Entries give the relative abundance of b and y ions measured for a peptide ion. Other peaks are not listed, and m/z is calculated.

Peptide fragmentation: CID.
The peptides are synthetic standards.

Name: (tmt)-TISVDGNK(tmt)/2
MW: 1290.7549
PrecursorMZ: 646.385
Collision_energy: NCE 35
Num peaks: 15
331.218 15 b1
376.276 21 y1
444.302 14 b2
481.279 1 y7++
490.319 3 y2
531.334 14 b3
547.340 100 y3
630.402 13 b4
662.367 16 y4
745.429 92 b5
761.435 11 y5
802.451 6 b6
848.468 26 y6
916.494 11 b7
961.552 17 y7

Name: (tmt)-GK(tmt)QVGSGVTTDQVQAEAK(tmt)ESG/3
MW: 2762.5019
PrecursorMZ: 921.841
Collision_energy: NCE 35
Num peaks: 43
386.758 3 b3++
436.292 4 b4++
464.803 5 b5++
508.319 6 b6++
536.829 16 b7++
574.311 1 y9++
586.364 20 b8++
636.887 25 b9++
638.341 3 y10++
644.450 2 b2
649.372 17 y4
687.411 14 b10++
695.854 4 y11++
720.409 34 y5
744.925 100 b11++
746.378 7 y12++
772.508 7 b3
808.954 70 b12++
846.436 1 y14++
849.452 40 y6
858.488 99 b13++
871.577 10 b4
874.947 1 y15++
922.518 5 b14++
928.598 3 b5
958.036 36 b15++
1015.630 4 b6
1022.557 39 b16++
1048.547 49 y8
1058.076 19 b17++
1072.651 5 b7
1147.616 21 y9
1171.720 14 b8
1236.705 1 b18++
1272.768 5 b9
1275.674 22 y10
1373.815 3 b10
1390.701 7 y11
1488.842 5 b11
1491.749 5 y12
1592.797 5 y13
1616.901 3 b12
1715.969 3 b13

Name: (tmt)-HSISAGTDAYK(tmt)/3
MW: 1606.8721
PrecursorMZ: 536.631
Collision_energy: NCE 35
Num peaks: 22
284.176 1 b3++
327.692 2 b4++
363.211 4 b5++
367.229 2 b1
391.722 11 b6++
413.729 2 y5++
442.245 15 b7++
454.261 3 b2
477.758 3 y7++
499.759 100 b8++
521.274 2 y8++
535.277 2 b9++
539.339 61 y2
567.345 14 b3
610.376 24 y3
616.809 27 b10++
654.377 8 b4
725.403 24 y4
782.436 4 b6
826.451 2 y5
883.472 4 y6
1069.548 1 b9

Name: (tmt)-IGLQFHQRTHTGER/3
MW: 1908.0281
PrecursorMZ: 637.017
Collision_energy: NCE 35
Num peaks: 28
231.619 1 y4++
343.254 13 b1
350.672 1 y6++
361.183 4 y3
400.276 6 b2
428.723 4 y7++
462.231 7 y4
463.276 12 b6++
492.752 10 y8++
513.360 14 b3
527.306 19 b7++
561.282 7 y9++
599.290 17 y5
605.356 42 b8++
641.418 20 b4
655.880 6 b9++
698.845 4 y11++
700.337 22 y6
724.410 26 b10++
755.387 7 y12++
774.933 13 b11++
783.898 74 y13++
788.487 22 b5
803.444 14 b12++
856.438 4 y7
867.966 100 b13++
925.546 13 b6
1053.604 4 b7

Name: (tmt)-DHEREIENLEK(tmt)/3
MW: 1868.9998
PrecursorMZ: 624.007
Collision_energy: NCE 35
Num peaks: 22
345.197 36 b1
366.726 1 y4++
376.276 24 y1
384.204 8 b4++
431.248 1 y5++
448.725 13 b5++
482.256 11 b2
487.790 4 y6++
505.318 33 y2
552.311 3 y7++
569.788 40 b7++
611.299 10 b3
626.810 2 b8++
630.361 14 y8++
683.352 7 b9++
694.883 4 y9++
732.445 25 y4
747.873 13 b10++
763.412 100 y10++
861.488 7 y5
974.572 5 y6
1103.615 4 y7

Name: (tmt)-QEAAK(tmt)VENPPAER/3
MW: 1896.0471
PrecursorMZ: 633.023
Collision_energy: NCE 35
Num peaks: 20
358.229 9 b1
472.251 5 y4
487.271 16 b2
493.805 19 b5++
543.340 23 b6++
558.308 9 b3
569.304 37 y5
607.861 58 b7++
664.882 100 b8++
670.380 5 y10++
683.347 26 y6
705.899 19 y11++
713.409 12 b9++
761.935 5 b10++
770.420 23 y12++
797.454 7 b11++
812.390 9 y7
861.975 35 b12++
911.458 7 y8
1328.757 5 b8

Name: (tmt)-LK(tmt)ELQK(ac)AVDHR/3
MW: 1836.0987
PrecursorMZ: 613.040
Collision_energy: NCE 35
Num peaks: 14
312.178 20 y2
415.281 4 b3++
471.823 3 b4++
535.852 3 b5++
569.304 1 y9++
597.310 4 y5
620.905 6 b6++
656.424 7 b7++
705.958 6 b8++
747.933 1 y10++
763.471 100 b9++
767.416 1 y6
832.001 5 b10++
1070.697 1 b5

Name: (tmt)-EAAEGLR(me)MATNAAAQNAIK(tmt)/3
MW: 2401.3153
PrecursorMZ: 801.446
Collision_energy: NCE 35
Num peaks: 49
359.213 15 b1
376.276 52 y1
401.753 21 y5++
430.250 11 b2
437.271 1 y6++
472.790 10 y7++
485.780 5 b7++
489.360 41 y2
501.287 14 b3
508.309 10 y8++
551.300 11 b8++
560.397 39 y3
565.330 4 y9++
615.854 7 y10++
630.330 27 b4
637.342 10 b10++
651.372 11 y11++
674.440 27 y4
687.351 29 b5
694.364 34 b11++
716.893 23 y12++
729.882 41 b12++
765.401 100 b13++
800.435 1 b6
802.498 1 y5
858.493 9 y14++
864.949 39 b15++
873.536 37 y6
887.004 43 y15++
921.970 56 b16++
944.573 19 y7
951.525 19 y16++
957.489 76 b17++
970.552 3 b7
987.044 21 y17++
1014.031 19 b18++
1015.610 19 y8
1022.562 37 y18++
1101.592 4 b8
1129.653 8 y9
1172.630 7 b9
1230.700 6 y10
1273.677 2 b10
1301.737 7 y11
1387.720 1 b11
1432.778 4 y12
1529.794 2 b13
1600.831 9 b14
1728.890 2 b15

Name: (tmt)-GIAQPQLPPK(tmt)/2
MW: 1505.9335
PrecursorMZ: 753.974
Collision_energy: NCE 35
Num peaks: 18
287.192 4 b1
376.276 45 y1
400.276 12 b2
471.313 16 b3
473.328 11 y2
518.821 2 y7++
570.381 100 y3
599.371 83 b4
683.465 14 y4
696.424 3 b5
811.524 3 y5
824.483 25 b6
908.577 65 y6
937.567 84 b7
1034.620 3 b8
1036.635 4 y7
1107.672 9 y8
1131.672 4 b9